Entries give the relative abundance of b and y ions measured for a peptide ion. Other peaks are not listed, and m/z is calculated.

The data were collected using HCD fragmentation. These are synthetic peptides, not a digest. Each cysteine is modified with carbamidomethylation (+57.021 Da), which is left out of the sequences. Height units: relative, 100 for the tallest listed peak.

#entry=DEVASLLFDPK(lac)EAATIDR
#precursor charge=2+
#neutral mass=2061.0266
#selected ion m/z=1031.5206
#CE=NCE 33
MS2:
peak(175.119, 19) y(1)
peak(245.077, 25) b(2)
peak(290.146, 8) y(2)
peak(344.145, 22) b(3)
peak(403.230, 12) y(3)
peak(415.182, 9) b(4)
peak(502.214, 8) b(5)
peak(504.278, 4) y(4)
peak(536.785, 3) y(9)++
peak(575.315, 3) y(5)
peak(615.298, 4) b(6)
peak(646.352, 7) y(6)
peak(728.383, 2) b(7)
peak(775.394, 3) y(7)
peak(830.409, 2) b(15)++
peak(975.511, 2) y(8)
peak(1072.563, 100) y(9)
peak(1187.590, 25) y(10)
peak(1334.659, 33) y(11)
peak(1447.743, 24) y(12)
peak(1560.827, 4) y(13)
peak(1647.859, 5) y(14)
peak(1718.896, 2) y(15)
END

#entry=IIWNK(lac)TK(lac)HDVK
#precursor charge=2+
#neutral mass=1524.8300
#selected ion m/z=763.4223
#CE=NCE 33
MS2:
peak(147.113, 69) y(1)
peak(227.175, 27) b(2)
peak(246.181, 56) y(2)
peak(361.208, 18) y(3)
peak(498.267, 26) y(4)
peak(527.298, 11) b(4)
peak(557.299, 14) y(8)++
peak(650.338, 43) y(9)++
peak(706.880, 26) y(10)++
peak(799.431, 59) y(6)
peak(999.547, 38) y(7)
peak(1113.590, 91) y(8)
peak(1280.663, 21) b(9)
peak(1299.669, 100) y(9)
peak(1412.753, 14) y(10)
END

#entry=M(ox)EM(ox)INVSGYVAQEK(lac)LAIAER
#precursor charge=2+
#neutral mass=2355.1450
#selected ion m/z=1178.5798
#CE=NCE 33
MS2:
peak(175.119, 49) y(1)
peak(277.085, 51) b(2)
peak(304.162, 8) y(2)
peak(375.199, 59) y(3)
peak(424.121, 100) b(3)
peak(488.283, 24) y(4)
peak(537.205, 21) b(4)
peak(559.320, 50) y(5)
peak(672.404, 21) y(6)
peak(750.316, 27) b(6)
peak(872.520, 18) y(7)
peak(1001.563, 18) y(8)
peak(1129.621, 27) y(9)
peak(1200.658, 57) y(10)
peak(1299.727, 25) y(11)
peak(1519.812, 35) y(13)
peak(1606.844, 88) y(14)
peak(1705.912, 17) y(15)
peak(1819.955, 25) y(16)
END

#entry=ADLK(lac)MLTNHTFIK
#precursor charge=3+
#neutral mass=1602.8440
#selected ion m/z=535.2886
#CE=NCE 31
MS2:
peak(147.113, 100) y(1)
peak(187.071, 93) b(2)
peak(204.136, 1) y(3)++
peak(260.197, 32) y(2)
peak(300.155, 19) b(3)
peak(323.190, 10) y(5)++
peak(380.211, 10) y(6)++
peak(407.265, 20) y(3)
peak(423.225, 4) b(7)++
peak(430.735, 27) y(7)++
peak(487.277, 32) y(8)++
peak(500.271, 20) b(4)
peak(508.313, 26) y(4)
peak(548.776, 1) b(9)++
peak(552.797, 67) y(9)++
peak(599.300, 6) b(10)++
peak(631.312, 4) b(5)
peak(645.372, 31) y(5)
peak(652.855, 81) y(10)++
peak(709.397, 31) y(11)++
peak(744.396, 6) b(6)
peak(759.415, 29) y(6)
peak(766.911, 9) y(12)++
peak(860.462, 63) y(7)
peak(959.487, 7) b(8)
peak(973.547, 58) y(8)
peak(1104.587, 46) y(9)
peak(1304.703, 4) y(10)
peak(1344.662, 1) b(11)
END

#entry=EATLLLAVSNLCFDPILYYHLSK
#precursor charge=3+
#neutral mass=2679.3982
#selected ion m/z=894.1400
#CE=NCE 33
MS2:
peak(147.113, 28) y(1)
peak(234.145, 14) y(2)
peak(302.135, 42) b(3)
peak(347.229, 15) y(3)
peak(415.219, 18) b(4)
peak(484.288, 29) y(4)
peak(528.303, 19) b(5)
peak(647.351, 36) y(5)
peak(778.384, 15) y(12)++
peak(810.414, 51) y(6)
peak(923.499, 22) y(7)
peak(1133.635, 100) y(9)
peak(1248.662, 33) y(10)
peak(1395.731, 36) y(11)
peak(1555.761, 28) y(12)
END

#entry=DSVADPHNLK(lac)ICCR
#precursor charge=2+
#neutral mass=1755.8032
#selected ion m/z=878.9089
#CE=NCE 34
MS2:
peak(175.119, 33) y(1)
peak(203.066, 22) b(2)
peak(302.135, 22) b(3)
peak(692.827, 100) y(10)++
peak(1035.507, 25) y(7)
peak(1384.646, 75) y(10)
END

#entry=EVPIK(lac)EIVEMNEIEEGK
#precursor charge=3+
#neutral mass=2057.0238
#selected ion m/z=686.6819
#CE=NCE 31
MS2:
peak(147.113, 62) y(1)
peak(204.134, 100) y(2)
peak(229.118, 60) b(2)
peak(288.155, 26) y(5)++
peak(320.189, 13) b(5)++
peak(326.171, 3) b(3)
peak(333.177, 82) y(3)
peak(409.698, 9) y(7)++
peak(441.253, 31) b(7)++
peak(462.219, 74) y(4)
peak(475.218, 11) y(8)++
peak(490.787, 16) b(8)++
peak(575.304, 39) y(5)
peak(589.274, 5) y(10)++
peak(677.850, 17) b(11)++
peak(704.346, 38) y(6)
peak(742.371, 20) b(12)++
peak(768.414, 90) b(6)
peak(810.395, 10) y(13)++
peak(818.389, 67) y(7)
peak(866.937, 17) y(14)++
peak(881.498, 80) b(7)
peak(949.430, 42) y(8)
peak(980.566, 3) b(8)
peak(1078.472, 35) y(9)
peak(1177.541, 29) y(10)
peak(1419.667, 28) y(12)
END

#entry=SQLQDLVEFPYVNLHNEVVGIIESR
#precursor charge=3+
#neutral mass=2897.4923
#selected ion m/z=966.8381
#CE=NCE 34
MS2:
peak(175.119, 100) y(1)
peak(216.098, 90) b(2)
peak(262.151, 17) y(2)
peak(329.182, 34) b(3)
peak(391.194, 16) y(3)
peak(674.383, 16) y(6)
peak(919.992, 21) y(16)++
peak(1115.605, 18) y(10)
peak(1252.664, 25) y(11)
peak(1479.791, 23) y(13)
END

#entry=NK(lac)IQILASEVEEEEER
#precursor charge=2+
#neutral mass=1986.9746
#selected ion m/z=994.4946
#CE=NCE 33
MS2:
peak(175.119, 16) y(1)
peak(304.162, 7) y(2)
peak(315.166, 100) b(2)
peak(428.250, 36) b(3)
peak(433.204, 7) y(3)
peak(556.309, 14) b(4)
peak(562.247, 5) y(4)
peak(669.393, 7) b(5)
peak(691.289, 6) y(5)
peak(820.332, 7) y(6)
peak(919.400, 13) y(7)
peak(1048.443, 5) y(8)
peak(1135.475, 33) y(9)
peak(1206.512, 45) y(10)
peak(1319.596, 42) y(11)
peak(1432.680, 25) y(12)
peak(1560.739, 21) y(13)
peak(1673.823, 13) y(14)
END

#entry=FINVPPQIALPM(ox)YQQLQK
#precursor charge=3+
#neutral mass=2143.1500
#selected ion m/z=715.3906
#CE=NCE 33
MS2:
peak(147.113, 14) y(1)
peak(261.160, 38) b(2)
peak(275.171, 12) y(2)
peak(375.203, 85) b(3)
peak(388.255, 9) y(3)
peak(474.271, 26) b(4)
peak(516.314, 11) y(4)
peak(526.266, 68) y(8)++
peak(571.324, 12) b(5)
peak(582.808, 4) y(9)++
peak(644.373, 7) y(5)
peak(668.377, 6) b(6)
peak(796.435, 56) b(7)
peak(807.436, 25) y(6)
peak(835.950, 33) y(14)++
peak(909.519, 8) b(8)
peak(954.471, 12) y(7)
peak(980.556, 16) b(9)
peak(1051.524, 100) y(8)
peak(1093.641, 5) b(10)
peak(1164.608, 8) y(9)
peak(1235.645, 10) y(10)
END

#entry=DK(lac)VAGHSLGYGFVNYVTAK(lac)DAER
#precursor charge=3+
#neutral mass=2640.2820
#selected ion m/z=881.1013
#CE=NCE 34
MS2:
peak(175.119, 34) y(1)
peak(304.162, 4) y(2)
peak(316.150, 26) b(2)
peak(375.199, 22) y(3)
peak(415.219, 9) b(3)
peak(486.256, 2) b(4)
peak(490.226, 13) y(4)
peak(550.772, 2) b(10)++
peak(579.283, 13) b(11)++
peak(652.817, 5) b(12)++
peak(680.336, 7) b(6)
peak(690.342, 19) y(5)
peak(759.373, 2) b(14)++
peak(761.379, 29) y(6)
peak(767.368, 9) b(7)
peak(840.904, 8) b(15)++
peak(862.427, 100) y(7)
peak(880.452, 12) b(8)
peak(937.474, 15) b(9)
peak(961.495, 58) y(8)
peak(1100.537, 13) b(10)
peak(1124.558, 22) y(9)
peak(1157.559, 36) b(11)
peak(1238.601, 33) y(10)
peak(1304.627, 24) b(12)
peak(1337.670, 6) y(11)
peak(1403.695, 10) b(13)
peak(1517.738, 7) b(14)
END